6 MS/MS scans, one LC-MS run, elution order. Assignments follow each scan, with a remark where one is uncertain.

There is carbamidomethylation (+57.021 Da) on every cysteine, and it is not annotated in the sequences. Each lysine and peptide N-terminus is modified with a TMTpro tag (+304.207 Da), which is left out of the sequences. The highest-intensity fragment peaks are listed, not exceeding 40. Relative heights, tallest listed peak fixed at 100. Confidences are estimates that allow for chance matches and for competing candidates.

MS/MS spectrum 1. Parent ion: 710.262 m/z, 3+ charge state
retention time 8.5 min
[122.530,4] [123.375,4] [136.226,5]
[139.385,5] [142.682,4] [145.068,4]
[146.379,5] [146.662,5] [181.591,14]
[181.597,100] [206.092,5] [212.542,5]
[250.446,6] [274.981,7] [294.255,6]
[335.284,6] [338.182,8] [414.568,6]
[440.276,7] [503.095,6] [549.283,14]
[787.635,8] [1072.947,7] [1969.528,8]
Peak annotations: y2 (338.182) | b2 (549.283)
Peptide call: EDENDDEDGDS(+79.97)GEYR (55%)

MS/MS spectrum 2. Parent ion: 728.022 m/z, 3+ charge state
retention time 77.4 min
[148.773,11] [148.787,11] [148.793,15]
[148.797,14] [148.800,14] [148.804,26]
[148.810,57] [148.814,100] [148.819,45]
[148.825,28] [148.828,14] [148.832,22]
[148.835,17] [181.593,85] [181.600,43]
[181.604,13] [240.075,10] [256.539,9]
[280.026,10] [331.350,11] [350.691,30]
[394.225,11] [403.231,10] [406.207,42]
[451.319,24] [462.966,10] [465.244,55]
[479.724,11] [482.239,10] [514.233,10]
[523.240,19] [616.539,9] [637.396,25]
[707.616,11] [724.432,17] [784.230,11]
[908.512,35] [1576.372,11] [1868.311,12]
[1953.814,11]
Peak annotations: y1 (451.319) | y2 (637.396) | y3 (724.432) | y5 (908.512) | b1 (465.244)
Peptide call: CPS(+79.97)PTM(+15.99)SLPSSWK (80%)

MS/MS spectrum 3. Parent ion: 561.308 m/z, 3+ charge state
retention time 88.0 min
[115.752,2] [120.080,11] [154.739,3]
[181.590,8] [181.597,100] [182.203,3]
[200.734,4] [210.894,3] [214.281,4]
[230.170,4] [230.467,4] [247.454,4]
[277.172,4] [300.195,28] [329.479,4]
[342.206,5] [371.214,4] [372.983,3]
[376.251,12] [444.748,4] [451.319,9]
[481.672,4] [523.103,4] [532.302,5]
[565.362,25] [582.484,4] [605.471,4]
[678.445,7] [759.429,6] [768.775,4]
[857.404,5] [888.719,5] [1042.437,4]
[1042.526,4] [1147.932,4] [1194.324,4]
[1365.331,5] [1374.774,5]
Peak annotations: y1 (451.319) | y2 (565.362) | y3 (678.445) | b1 (376.251) | b5 (857.404) | b3-H3PO4 (532.302) | b5-H3PO4 (759.429) | immonium F (120.080)
Peptide call: ASS(+79.97)LNFLNK (55%); else AS(+79.97)SLNFLNK (40%)

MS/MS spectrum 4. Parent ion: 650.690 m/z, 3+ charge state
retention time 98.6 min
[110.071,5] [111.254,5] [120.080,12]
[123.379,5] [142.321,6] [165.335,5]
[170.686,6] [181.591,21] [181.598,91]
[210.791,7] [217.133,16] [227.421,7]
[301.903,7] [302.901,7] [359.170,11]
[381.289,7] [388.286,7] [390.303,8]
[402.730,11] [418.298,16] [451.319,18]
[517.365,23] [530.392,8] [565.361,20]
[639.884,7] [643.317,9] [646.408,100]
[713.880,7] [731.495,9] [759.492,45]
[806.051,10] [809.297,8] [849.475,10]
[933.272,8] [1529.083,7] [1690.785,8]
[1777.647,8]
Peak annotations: y1 (451.319) | y2 (565.361) | b1 (418.298) | b2 (517.365) | b3 (646.408) | b4 (759.492) | y5-H3PO4 (849.475) | a1 (390.303) | a4 (731.495) | int(PFN) (359.170) | immonium F (120.080)
Peptide call: IVEIPFNS(+79.97)TNK (60%); else IVEIPFNST(+79.97)NK (35%)

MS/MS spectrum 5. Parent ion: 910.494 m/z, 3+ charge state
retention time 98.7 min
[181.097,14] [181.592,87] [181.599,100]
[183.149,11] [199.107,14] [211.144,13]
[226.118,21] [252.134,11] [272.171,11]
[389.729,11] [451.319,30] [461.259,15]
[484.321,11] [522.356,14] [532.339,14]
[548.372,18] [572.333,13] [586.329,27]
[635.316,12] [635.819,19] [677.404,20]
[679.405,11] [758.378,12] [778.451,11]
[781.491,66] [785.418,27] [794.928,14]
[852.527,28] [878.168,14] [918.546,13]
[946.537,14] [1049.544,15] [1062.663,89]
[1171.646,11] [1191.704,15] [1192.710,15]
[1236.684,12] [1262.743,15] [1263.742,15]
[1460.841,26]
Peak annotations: y2 (272.171) | y4 (484.321) | y7 (781.491) | y8 (852.527) | y10 (1062.663) | y11 (1191.704) | y12 (1262.743) | y14 (1460.841) | b8^2 (635.316) | b3-H2O (677.404) | b4-H3PO4 (778.451) | b4-H3PO4^2 (389.729) | b6-H3PO4 (946.537) | b8-H3PO4 (1171.646) | b8-H3PO4^2 (586.329) | b12-H3PO4^2 (785.418) | int(PT-H2O) (181.097) | int(PL-CO) (183.149) | int(PT) (199.107) | int(PL) (211.144) | int(PQ) (226.118) | y11 13C (1192.710) | y12 13C (1263.742)
Peptide call: RFST(+79.97)PAPQPTAEPLAPTVLVPR (55%); else RFS(+79.97)TPAPQPTAEPLAPTVLVPR (35%)

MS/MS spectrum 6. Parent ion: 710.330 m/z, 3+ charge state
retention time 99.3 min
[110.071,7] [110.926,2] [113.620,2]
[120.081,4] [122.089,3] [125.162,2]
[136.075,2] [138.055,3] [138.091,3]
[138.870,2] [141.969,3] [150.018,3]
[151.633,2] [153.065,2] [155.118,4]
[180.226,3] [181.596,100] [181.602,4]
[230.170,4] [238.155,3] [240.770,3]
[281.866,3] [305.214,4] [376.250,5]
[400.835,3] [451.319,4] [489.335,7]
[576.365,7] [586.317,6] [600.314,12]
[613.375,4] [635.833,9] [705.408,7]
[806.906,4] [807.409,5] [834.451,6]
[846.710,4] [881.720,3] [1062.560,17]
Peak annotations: b1 (376.250) | b2 (489.335) | b3 (576.365) | immonium H (110.071) | intact tag (305.214)
Peptide call: AISDELDHALNDMTS(+79.97)I (40%); else AISDELDHALNDMT(+79.97)SI (20%)

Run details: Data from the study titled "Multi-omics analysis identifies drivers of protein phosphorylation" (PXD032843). Sample: Mus musculus. The study asks which genetic factors drive protein phosphorylation across genetically diverse mice. Heart, kidney and liver from one male and one female mouse of each of 58 Collaborative Cross strains were profiled for proteins, phosphopeptides and transcripts. Phosphorylation QTL were mapped and mediation analysis identified kinases and other regulators. Each run is a TMT multiplex of many mice. Urea lysis, reduction/alkylation, Lys-C/trypsin digestion, TMT16plex (heart, kidney) or TMT11plex (liver) labelling with pooled reference channel, Fe-NTA phosphopeptide enrichment; nanoLC on Orbitrap Eclipse/Lumos, SPS-MS3, FAIMS. Recorded for this sample: strain: Collaborative Cross strains (mixed in multiplex); material: heart; treatment: fasted 6 hours; extract: Fe-NTA phosphopeptide enrichment; multiplexed samples: male and female mice of 58 Collaborative Cross strains plus pooled reference. The protein sample was treated with trypsin for digestion. MS/MS fragmentation: HCD.